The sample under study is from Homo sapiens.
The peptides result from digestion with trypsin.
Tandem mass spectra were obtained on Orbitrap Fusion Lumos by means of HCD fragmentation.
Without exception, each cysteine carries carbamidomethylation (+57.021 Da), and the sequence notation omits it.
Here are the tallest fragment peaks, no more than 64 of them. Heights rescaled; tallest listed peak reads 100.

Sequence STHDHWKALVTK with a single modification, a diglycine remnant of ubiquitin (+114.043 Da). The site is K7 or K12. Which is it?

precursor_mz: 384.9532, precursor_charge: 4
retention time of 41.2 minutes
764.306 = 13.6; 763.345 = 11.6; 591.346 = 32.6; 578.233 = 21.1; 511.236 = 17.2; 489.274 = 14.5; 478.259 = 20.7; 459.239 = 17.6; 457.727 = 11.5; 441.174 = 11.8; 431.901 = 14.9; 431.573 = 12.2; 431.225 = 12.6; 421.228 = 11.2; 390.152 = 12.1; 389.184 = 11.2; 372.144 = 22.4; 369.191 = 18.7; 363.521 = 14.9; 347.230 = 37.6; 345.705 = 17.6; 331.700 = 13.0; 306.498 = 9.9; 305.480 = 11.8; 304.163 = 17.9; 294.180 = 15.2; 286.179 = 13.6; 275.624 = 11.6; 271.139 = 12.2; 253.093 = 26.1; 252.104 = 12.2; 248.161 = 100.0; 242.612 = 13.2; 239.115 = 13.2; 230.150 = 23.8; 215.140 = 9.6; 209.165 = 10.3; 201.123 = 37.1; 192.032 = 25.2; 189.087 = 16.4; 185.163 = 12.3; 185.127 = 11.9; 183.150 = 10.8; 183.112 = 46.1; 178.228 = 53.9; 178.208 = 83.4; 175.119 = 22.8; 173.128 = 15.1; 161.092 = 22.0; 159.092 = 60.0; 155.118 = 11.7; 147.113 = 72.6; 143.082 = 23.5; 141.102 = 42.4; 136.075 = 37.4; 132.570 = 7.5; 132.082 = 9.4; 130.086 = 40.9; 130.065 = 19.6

Judged by y_1 at 147.113, y_2 at 248.161 and y_3 at 347.230, the fit is to K7 and not to K12. Site assignment: K7 (STHDHWK(+114.04)ALVTK).

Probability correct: 99%
Labelled peaks: y_1-NH3 = 130.086; y_1 = 147.113; imm W = 159.092; a_2 = 161.092; b_2 = 189.087; y_2-H2O = 230.150; y_2 = 248.161; y_3 = 347.230; internal HDH = 390.152; b_4 = 441.174; b_5 = 578.233; b_6 = 764.306